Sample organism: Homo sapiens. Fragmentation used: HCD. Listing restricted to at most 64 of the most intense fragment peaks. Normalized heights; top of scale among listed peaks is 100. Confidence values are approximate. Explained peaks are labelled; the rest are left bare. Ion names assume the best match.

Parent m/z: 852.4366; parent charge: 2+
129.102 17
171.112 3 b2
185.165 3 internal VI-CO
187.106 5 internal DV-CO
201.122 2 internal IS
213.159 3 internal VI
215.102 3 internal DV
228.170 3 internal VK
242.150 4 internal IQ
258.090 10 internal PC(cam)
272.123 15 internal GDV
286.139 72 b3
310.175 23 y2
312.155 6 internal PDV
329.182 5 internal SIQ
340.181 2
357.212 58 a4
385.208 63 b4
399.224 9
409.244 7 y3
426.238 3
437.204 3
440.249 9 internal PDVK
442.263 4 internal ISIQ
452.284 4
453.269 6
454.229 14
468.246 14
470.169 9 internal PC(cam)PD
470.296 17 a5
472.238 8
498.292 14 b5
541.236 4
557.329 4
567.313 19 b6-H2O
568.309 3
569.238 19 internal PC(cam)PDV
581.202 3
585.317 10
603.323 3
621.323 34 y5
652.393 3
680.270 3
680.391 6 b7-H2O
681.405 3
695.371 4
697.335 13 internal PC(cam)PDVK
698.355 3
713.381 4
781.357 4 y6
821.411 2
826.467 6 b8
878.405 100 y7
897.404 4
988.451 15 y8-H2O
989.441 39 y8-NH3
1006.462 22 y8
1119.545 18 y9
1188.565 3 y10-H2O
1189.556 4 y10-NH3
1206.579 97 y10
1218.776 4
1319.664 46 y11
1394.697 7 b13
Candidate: LGDVISIQPC(cam)PDVKY
Conf.: 99%
Residues the ladder does not order: L1-G2, P11-D12, K14-Y15